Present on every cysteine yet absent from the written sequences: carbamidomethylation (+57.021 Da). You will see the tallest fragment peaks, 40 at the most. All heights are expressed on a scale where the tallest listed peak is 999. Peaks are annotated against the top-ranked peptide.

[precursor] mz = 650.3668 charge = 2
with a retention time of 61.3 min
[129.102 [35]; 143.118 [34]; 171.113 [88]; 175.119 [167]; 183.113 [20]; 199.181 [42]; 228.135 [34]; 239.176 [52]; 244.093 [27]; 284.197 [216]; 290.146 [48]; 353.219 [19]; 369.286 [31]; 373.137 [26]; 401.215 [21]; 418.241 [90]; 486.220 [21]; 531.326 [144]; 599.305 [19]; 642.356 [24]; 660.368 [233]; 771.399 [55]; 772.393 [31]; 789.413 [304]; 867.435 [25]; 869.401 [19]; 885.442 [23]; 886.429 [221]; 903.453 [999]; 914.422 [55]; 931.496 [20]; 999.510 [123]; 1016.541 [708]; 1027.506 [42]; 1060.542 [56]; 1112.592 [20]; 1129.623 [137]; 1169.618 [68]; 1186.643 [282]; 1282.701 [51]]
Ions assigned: 175.119 y(1) +R; 290.146 y(2) +D; 418.241 y(3) +K; 531.326 y(4) +I; 660.368 y(5) +E; 789.413 y(6) +E; 903.453 y(7) +N; 1016.541 y(8) +L; 1129.623 y(9) +L; 1186.643 y(10) +G; 171.113 b(2) +LG; 284.197 b(3) +L; 401.215 y(3)-NH3; 642.356 y(5)-H2O; 771.399 y(6)-H2O; 885.442 y(7)-H2O; 886.429 y(7)-NH3; 999.510 y(8)-NH3; 1112.592 y(9)-NH3; 1169.618 y(10)-NH3; 143.118 a(2); 228.135 internal-LN; 244.093 internal-NE; 373.137 internal-NEE; 486.220 internal-LNEE
Leading candidate: LGLLNEEIKDR (99%)
Monoisotopic mass: 1298.7194 Da
Backbone bonds with an ion: 10 of 10
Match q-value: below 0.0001
Order not shown by the fragments: none

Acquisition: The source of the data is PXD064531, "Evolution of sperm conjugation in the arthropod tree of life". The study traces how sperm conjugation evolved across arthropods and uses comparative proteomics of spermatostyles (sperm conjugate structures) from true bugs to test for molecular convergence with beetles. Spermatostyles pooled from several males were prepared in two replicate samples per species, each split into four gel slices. The sample: organism: Cuerna striata; material: spermatostyles (pooled from several males); extract: SDS-PAGE gel slice, in-gel tryptic digest; fraction: gel slice 2. Peptides were produced with trypsin as the protease. The mass spectrometer was Orbitrap Fusion Lumos.